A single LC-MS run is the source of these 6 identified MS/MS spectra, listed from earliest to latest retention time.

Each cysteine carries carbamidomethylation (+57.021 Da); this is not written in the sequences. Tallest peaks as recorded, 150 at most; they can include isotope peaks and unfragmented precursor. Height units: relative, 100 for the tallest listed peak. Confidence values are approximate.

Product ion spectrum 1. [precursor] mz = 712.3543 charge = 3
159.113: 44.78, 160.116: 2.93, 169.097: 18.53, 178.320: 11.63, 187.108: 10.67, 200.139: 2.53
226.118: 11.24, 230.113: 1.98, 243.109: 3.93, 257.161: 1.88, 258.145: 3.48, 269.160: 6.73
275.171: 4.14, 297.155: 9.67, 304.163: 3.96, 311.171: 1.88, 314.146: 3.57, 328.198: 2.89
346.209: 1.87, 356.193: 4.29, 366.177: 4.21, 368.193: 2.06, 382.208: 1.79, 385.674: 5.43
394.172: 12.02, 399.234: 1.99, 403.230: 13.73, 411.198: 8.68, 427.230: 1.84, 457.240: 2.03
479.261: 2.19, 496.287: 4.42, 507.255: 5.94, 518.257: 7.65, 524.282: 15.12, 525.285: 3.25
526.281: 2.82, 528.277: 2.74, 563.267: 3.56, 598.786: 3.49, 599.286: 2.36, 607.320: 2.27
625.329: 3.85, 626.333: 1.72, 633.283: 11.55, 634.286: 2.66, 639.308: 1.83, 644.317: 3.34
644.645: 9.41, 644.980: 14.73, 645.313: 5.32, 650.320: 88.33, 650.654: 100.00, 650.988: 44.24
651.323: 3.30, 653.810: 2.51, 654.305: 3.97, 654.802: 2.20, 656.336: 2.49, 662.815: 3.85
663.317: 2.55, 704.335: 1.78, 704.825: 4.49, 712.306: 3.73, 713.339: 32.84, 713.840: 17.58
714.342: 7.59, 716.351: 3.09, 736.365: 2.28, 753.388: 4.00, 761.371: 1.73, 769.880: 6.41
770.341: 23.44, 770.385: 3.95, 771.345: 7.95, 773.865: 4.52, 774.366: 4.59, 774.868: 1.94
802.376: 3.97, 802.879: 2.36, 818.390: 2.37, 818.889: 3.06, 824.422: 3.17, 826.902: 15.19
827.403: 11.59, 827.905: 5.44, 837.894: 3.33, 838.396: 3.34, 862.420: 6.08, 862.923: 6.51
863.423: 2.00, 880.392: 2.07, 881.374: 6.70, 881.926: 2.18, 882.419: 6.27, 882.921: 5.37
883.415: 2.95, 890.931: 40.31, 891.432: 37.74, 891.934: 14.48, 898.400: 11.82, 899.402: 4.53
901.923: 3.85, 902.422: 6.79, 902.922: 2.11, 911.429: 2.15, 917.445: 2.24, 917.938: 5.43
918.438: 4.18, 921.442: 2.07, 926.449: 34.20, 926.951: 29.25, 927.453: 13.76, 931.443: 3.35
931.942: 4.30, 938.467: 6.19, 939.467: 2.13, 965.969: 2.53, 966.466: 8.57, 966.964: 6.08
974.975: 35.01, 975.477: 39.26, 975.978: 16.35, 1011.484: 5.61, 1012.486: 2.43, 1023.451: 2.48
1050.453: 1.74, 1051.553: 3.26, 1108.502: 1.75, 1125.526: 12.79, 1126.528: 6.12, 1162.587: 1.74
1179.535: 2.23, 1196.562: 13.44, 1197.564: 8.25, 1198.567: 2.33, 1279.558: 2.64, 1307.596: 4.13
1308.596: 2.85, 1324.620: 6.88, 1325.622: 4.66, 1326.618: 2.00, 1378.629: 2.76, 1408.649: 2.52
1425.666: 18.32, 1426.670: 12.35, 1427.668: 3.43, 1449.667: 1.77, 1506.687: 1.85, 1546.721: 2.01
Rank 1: SVPAGANITQANLQHDDGAQK
Estimated confidence: very strong
Theoretical neutral mass: 2134.0403 Da | Precursor neutral mass: 2134.041 Da
Assignments:
159.11	a2
160.12	a2 isotope
169.10	b2-H2O
187.11	b2
226.12	int(PAG)
230.11	int(TQ)
243.11	int(GAN)
257.16	y2-H2O
258.15	y2-NH3
275.17	y2
297.16	int(PAGA)
314.15	int(QAN)
328.20	y3-H2O
346.21	y3
356.19	int(NLQ)
385.67	y7++
403.23	y4
411.20	int(PAGAN)
427.23	int(QANL)
457.24	int(NITQ)
518.26	y5
524.28	int(PAGANI)
525.29	int(PAGANI) isotope
563.27	y10++
598.79	y11++
599.29	y11++ isotope
633.28	y6
634.29	y6 isotope
650.32	y19+++
650.65	y19+++ isotope
650.99	y19+++ 2nd isotope
651.32	y19+++ 3rd isotope
653.81	y12-H2O++
654.31	y12-NH3++
654.80	y12-NH3++ isotope
662.82	y12++
663.32	y12++ isotope
704.34	y13-H2O++
704.83	y13-NH3++
761.37	y14-NH3++
769.88	y14++
770.34	y7
770.39	y14++ isotope
771.35	y7 isotope
818.39	y15-NH3++
818.89	y15-NH3++ isotope
826.90	y15++
827.40	y15++ isotope
827.91	y15++ 2nd isotope
862.42	y16++
862.92	y16++ isotope
863.42	y16++ 2nd isotope
880.39	y8-H2O
881.37	y8-NH3
881.93	y17-H2O++
882.42	y17-NH3++
882.92	y17-NH3++ isotope
890.93	y17++
891.43	y17++ isotope
891.93	y17++ 2nd isotope
898.40	y8
899.40	y8 isotope
917.45	y18-H2O++
917.94	y18-NH3++
918.44	y18-NH3++ isotope
926.45	y18++
926.95	y18++ isotope
927.45	y18++ 2nd isotope
965.97	y19-H2O++
966.47	y19-NH3++
966.96	y19-NH3++ isotope
974.98	y19++
975.48	y19++ isotope
975.98	y19++ 2nd isotope
1011.48	y9
1012.49	y9 isotope
1108.50	y10-NH3
1125.53	y10
1126.53	y10 isotope
1179.54	y11-NH3
1196.56	y11
1197.56	y11 isotope
1198.57	y11 2nd isotope
1307.60	y12-NH3
1308.60	y12-NH3 isotope
1324.62	y12
1325.62	y12 isotope
1326.62	y12 2nd isotope
1408.65	y13-NH3
1425.67	y13
1426.67	y13 isotope
1427.67	y13 2nd isotope

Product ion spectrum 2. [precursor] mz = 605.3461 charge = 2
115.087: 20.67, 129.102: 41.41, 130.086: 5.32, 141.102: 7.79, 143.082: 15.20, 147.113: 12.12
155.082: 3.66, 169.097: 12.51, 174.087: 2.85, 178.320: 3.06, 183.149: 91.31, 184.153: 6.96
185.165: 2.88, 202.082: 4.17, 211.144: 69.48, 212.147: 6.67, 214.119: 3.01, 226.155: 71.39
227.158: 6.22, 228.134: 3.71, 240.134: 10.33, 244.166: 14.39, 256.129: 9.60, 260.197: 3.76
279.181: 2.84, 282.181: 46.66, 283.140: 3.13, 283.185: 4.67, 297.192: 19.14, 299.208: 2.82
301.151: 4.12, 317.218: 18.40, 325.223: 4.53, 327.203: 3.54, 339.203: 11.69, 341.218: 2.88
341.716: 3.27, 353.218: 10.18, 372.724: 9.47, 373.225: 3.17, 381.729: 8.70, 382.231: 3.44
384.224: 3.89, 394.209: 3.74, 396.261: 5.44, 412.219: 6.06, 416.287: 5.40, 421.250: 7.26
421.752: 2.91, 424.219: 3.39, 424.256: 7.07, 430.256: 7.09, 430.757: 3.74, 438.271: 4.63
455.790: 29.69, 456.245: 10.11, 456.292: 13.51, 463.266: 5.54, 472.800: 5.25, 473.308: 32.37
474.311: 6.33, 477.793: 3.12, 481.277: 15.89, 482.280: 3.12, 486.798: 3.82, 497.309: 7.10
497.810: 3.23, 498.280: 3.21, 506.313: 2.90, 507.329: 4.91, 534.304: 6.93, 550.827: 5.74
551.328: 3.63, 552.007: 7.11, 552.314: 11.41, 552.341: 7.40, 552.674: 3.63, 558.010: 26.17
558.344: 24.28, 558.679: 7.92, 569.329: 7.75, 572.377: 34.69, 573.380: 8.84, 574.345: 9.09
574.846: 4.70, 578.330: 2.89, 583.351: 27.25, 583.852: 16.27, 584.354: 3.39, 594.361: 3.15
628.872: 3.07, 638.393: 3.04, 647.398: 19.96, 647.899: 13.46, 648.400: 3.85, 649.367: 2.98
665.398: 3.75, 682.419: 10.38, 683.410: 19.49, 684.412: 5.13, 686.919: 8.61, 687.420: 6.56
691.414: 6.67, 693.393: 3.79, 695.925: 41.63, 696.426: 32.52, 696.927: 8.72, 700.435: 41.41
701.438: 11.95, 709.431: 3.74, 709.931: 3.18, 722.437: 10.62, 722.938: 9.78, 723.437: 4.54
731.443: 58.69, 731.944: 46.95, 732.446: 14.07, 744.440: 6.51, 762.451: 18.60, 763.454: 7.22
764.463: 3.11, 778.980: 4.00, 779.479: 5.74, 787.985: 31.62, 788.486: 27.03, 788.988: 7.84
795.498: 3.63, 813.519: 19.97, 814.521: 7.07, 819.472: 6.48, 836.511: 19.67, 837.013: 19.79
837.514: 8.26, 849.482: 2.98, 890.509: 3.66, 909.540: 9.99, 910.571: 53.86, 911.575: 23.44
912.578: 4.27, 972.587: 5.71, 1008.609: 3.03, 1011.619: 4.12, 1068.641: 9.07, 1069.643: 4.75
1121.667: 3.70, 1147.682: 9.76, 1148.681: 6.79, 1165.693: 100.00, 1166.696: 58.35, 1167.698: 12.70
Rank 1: NSVNLILPDPK
Estimated confidence: strong
Theoretical neutral mass: 1208.6765 Da | Precursor neutral mass: 1208.678 Da
Assignments:
129.10	y1-H2O
130.09	y1-NH3
147.11	y1
174.09	a2
202.08	b2
226.16	y2-H2O
227.16	y2-H2O isotope
244.17	y2
283.14	b3-H2O
301.15	b3
456.25	y4
569.33	y5
682.42	y6
795.50	y7
909.54	y8
1008.61	y9

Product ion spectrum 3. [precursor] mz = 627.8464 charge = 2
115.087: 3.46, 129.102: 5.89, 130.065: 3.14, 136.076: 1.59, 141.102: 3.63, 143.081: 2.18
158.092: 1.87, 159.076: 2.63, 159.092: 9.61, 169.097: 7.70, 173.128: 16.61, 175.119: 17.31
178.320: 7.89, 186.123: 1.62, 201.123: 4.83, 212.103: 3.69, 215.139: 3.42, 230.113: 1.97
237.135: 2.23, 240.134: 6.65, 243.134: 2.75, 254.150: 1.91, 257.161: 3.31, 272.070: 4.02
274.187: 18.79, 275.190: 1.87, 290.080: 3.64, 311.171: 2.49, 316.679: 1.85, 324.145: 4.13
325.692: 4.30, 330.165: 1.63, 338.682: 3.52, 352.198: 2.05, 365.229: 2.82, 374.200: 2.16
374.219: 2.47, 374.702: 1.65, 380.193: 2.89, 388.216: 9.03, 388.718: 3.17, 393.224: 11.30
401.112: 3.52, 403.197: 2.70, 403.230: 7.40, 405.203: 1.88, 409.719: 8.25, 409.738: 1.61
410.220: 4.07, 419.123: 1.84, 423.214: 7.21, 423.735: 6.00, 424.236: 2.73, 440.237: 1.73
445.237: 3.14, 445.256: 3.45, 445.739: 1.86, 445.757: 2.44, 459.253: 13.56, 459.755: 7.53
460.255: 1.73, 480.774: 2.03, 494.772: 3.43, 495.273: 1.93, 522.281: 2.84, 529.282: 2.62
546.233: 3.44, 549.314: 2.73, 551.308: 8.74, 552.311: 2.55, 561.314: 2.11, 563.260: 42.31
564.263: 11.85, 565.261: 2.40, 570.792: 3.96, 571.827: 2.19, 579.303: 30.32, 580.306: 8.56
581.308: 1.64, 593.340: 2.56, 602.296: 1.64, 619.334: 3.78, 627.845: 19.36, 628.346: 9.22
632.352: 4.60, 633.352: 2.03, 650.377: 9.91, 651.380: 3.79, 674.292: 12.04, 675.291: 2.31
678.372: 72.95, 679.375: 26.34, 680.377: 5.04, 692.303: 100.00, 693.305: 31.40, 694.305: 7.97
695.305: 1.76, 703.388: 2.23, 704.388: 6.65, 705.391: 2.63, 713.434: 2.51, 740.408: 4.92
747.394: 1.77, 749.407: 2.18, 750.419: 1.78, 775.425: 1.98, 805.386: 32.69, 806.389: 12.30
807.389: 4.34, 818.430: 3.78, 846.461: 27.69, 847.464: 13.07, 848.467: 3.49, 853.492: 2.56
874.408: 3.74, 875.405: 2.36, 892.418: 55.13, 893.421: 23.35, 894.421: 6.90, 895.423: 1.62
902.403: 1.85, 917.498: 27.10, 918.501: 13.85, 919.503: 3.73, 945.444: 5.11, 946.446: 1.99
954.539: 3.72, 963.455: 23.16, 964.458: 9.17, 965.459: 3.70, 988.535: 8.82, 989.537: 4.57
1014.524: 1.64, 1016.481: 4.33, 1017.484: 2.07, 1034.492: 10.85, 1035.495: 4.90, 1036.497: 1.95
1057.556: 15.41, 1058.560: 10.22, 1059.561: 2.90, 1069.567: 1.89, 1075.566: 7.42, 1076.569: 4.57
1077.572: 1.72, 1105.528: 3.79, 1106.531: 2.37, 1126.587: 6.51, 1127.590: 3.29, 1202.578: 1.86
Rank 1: KGDTLFSIAFR
Estimated confidence: strong
Theoretical neutral mass: 1253.6768 Da | Precursor neutral mass: 1253.678 Da
Assignments:
158.09	y1-NH3
169.10	b2-NH3
175.12	y1
186.12	b2
393.22	y3
593.34	y5
619.33	parent-NH3++
627.85	parent++
628.35	parent++ isotope
740.41	y6
853.49	y7
954.54	y8
1069.57	y9
1126.59	y10
1127.59	y10 isotope
Another precursor seems to contribute: GVVHWVPAAASIECEVR (3+), giving y2 274.19, y3 403.23, y4 563.26, b5 579.30, b6 678.37, y5 692.30, b7 775.43, y6 805.39, b8 846.46, y7 892.42, b9 917.50, y8 963.46, b10 988.54, y9 1034.49, b11 1075.57, y10 1105.53, y11 1202.58

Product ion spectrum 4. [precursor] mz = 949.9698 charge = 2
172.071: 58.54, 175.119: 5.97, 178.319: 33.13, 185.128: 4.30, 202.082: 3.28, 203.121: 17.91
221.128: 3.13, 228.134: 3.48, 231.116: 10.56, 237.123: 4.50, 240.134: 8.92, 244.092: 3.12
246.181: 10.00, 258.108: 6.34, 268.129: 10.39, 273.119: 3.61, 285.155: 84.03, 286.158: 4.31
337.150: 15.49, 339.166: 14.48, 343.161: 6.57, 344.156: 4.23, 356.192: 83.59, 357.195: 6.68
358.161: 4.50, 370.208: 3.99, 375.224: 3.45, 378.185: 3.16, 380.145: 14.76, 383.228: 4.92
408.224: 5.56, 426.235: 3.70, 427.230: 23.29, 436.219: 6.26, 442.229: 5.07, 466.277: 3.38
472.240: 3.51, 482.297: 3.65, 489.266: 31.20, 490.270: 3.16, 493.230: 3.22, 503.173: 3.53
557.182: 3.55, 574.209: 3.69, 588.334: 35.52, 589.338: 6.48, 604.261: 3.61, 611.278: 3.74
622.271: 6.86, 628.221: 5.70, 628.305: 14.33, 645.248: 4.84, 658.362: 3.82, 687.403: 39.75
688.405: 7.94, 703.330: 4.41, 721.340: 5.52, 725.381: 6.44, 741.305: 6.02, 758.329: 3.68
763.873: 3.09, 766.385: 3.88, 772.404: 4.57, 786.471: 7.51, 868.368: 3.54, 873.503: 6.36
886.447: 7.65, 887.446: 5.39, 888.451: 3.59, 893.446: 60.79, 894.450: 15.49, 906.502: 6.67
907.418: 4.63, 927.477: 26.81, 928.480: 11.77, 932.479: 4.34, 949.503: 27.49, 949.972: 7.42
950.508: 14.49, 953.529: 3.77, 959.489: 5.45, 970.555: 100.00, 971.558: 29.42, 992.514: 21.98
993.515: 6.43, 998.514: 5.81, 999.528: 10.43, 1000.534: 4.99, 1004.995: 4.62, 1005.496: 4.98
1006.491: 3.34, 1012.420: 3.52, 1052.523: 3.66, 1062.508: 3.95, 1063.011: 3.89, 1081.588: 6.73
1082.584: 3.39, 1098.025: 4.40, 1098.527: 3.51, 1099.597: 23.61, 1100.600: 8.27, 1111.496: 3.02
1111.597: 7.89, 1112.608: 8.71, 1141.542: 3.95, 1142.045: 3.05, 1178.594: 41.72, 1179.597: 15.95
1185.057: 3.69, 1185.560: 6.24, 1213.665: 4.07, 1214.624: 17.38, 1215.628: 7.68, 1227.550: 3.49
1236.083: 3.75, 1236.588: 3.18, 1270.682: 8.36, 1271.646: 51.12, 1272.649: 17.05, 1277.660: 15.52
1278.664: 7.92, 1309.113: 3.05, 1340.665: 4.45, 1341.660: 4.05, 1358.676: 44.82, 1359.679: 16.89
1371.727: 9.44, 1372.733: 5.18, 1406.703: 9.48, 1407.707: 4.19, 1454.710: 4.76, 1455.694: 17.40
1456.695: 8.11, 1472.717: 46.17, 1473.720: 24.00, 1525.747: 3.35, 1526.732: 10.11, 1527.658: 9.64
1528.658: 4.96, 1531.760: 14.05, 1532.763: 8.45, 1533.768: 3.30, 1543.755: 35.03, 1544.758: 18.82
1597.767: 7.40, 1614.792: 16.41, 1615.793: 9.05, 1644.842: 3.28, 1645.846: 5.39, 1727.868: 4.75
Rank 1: TYDLEVWVPSQDKYR
Estimated confidence: very strong
Theoretical neutral mass: 1897.9210 Da | Precursor neutral mass: 1897.925 Da
Assignments:
175.12	y1
237.12	a2
380.15	b3
466.28	y3
493.23	b4
604.26	b5-H2O
622.27	b5
703.33	b6-H2O
721.34	b6
893.45	y7
894.45	y7 isotope
907.42	b7
949.97	parent++
992.51	y8
993.52	y8 isotope
1178.59	y9
1179.60	y9 isotope
1277.66	y10
1278.66	y10 isotope
1406.70	y11
1407.71	y11 isotope

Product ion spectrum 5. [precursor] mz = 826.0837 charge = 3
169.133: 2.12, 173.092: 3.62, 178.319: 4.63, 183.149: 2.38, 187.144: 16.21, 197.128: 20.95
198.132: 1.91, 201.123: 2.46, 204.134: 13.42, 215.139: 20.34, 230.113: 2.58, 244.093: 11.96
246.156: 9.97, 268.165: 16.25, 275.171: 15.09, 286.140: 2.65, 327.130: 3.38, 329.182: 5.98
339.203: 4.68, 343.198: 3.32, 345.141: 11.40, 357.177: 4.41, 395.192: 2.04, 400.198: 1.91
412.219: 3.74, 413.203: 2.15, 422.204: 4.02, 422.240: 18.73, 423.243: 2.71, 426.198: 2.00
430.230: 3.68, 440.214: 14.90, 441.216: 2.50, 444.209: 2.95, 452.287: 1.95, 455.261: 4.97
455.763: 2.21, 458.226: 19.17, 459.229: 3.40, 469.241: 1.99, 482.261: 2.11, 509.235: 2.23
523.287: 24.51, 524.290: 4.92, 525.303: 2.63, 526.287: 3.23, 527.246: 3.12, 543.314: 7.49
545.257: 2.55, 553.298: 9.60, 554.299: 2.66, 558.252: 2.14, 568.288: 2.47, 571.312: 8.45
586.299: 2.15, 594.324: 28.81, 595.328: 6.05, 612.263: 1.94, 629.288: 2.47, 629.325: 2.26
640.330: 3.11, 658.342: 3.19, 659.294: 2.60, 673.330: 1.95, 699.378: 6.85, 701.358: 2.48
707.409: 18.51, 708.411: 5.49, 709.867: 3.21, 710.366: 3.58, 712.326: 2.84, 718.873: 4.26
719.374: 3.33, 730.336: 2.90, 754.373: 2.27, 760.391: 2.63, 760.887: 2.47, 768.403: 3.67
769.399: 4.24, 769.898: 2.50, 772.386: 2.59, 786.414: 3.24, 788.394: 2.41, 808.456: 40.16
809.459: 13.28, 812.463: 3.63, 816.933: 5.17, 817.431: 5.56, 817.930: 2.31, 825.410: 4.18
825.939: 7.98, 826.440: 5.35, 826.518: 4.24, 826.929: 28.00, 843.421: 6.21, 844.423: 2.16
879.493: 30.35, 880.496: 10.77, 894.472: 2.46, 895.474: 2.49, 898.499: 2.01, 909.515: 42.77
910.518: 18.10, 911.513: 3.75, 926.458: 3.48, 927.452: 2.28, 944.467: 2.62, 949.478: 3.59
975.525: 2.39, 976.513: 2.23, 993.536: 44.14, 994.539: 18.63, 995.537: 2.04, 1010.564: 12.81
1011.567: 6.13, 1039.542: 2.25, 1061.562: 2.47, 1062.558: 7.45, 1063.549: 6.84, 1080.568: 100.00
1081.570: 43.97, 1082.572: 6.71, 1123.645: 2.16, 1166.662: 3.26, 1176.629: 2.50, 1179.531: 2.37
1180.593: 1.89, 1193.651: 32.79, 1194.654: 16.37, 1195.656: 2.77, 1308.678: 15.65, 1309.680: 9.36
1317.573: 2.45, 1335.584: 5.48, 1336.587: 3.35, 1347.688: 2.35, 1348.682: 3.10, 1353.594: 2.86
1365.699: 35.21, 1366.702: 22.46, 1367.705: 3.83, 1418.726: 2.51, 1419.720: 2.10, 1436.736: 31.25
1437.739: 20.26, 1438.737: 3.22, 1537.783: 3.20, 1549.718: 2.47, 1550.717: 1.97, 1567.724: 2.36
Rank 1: VYHSVSLYDDSSLTPLQIPDAR
Estimated confidence: very strong
Theoretical neutral mass: 2475.2282 Da | Precursor neutral mass: 2475.229 Da
Assignments:
246.16	y2
339.20	int(PLQ)
400.20	b3
452.29	int(PLQI)
455.26	y8++
455.76	y8++ isotope
568.29	b5-H2O
586.30	b5
673.33	b6
699.38	y6
768.40	b7-H2O
786.41	b7
812.46	y7
909.52	y8
910.52	y8 isotope
911.51	y8 2nd isotope
944.47	b17-H2O++
949.48	b8
993.54	y9-NH3
994.54	y9-NH3 isotope
995.54	y9-NH3 2nd isotope
1010.56	y9
1011.57	y9 isotope
1123.65	y10
1179.53	b10
1193.65	y11-NH3
1194.65	y11-NH3 isotope
1195.66	y11-NH3 2nd isotope
1335.58	b12-H2O
1336.59	b12-H2O isotope
1353.59	b12
1549.72	b14-H2O
1550.72	b14-H2O isotope
1567.72	b14

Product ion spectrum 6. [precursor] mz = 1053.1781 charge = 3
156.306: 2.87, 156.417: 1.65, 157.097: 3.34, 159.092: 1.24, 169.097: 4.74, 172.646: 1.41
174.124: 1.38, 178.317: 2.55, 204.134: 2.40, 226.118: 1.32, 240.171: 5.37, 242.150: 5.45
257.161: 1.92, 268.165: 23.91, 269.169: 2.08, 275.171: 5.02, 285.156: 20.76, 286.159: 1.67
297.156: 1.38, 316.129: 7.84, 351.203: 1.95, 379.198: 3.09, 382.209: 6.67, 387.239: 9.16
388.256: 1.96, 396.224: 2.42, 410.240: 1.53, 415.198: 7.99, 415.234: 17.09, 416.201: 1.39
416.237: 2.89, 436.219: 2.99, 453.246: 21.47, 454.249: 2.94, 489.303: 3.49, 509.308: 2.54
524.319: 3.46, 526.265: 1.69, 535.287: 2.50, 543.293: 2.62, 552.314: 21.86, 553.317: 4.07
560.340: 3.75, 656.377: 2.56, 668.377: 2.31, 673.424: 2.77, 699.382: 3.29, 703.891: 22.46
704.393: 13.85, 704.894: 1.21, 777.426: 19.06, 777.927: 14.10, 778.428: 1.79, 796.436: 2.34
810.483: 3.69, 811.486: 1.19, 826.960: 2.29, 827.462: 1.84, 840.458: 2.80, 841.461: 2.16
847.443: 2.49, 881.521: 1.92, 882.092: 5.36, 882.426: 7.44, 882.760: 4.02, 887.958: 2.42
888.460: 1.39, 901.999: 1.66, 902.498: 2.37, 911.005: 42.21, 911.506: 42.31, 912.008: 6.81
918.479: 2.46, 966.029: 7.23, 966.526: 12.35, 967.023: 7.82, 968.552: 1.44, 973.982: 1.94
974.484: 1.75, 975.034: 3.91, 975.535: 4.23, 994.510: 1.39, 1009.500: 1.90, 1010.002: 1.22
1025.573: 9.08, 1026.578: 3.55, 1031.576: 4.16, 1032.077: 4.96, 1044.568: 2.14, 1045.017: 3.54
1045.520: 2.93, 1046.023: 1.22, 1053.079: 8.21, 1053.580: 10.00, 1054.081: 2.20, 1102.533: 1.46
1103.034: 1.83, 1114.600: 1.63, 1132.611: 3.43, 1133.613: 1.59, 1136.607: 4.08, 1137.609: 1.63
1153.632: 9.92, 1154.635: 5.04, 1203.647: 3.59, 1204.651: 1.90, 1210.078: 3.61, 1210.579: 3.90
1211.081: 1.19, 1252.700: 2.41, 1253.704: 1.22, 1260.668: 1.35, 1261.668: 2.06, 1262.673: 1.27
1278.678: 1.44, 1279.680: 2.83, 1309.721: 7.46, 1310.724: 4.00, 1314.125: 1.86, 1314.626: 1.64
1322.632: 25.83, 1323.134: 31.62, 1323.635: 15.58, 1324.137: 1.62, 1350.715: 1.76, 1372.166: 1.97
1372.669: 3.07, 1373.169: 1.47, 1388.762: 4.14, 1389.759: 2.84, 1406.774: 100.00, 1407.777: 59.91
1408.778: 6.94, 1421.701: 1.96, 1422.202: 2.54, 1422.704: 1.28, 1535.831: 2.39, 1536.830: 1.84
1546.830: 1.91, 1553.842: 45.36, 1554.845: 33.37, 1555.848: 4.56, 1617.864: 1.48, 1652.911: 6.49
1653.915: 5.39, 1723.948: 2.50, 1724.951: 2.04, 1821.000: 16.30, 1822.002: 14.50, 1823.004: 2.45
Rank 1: WEVVPQSQDAAGDTAPAGSDFLEQDLVRR
Estimated confidence: strong
Theoretical neutral mass: 3156.5112 Da | Precursor neutral mass: 3156.512 Da
Assignments:
159.09	immonium W
316.13	b2
415.20	b3
416.20	b3 isotope
887.96	y16++
888.46	y16++ isotope
973.98	y18++
974.48	y18++ isotope
1009.50	y19++
1010.00	y19++ isotope
1045.02	y20++
1045.52	y20++ isotope
1046.02	y20++ 2nd isotope
1102.53	y21++
1103.03	y21++ isotope
1210.08	y23++
1210.58	y23++ isotope
1211.08	y23++ 2nd isotope
1314.13	y25-NH3++
1314.63	y25-NH3++ isotope
1322.63	y25++
1323.13	y25++ isotope
1323.64	y25++ 2nd isotope
1324.14	y25++ 3rd isotope
1372.17	y26++
1372.67	y26++ isotope
1373.17	y26++ 2nd isotope
1421.70	y27++
1422.20	y27++ isotope
1422.70	y27++ 2nd isotope

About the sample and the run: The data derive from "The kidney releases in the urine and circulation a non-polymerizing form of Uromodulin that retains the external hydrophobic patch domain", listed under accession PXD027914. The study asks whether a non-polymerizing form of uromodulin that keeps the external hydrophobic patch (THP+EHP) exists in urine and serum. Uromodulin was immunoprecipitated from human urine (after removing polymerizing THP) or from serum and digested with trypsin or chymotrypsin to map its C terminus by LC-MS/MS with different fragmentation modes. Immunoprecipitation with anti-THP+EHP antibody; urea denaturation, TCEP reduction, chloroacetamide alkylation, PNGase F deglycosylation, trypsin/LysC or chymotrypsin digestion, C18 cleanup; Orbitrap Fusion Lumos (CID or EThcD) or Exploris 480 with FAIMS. Sample details: organism: Homo sapiens; method: Orbitrap Fusion Lumos, trypsin digest, EThcD. The peptides result from digestion with trypsin. For these spectra the fragmentation method was HCD.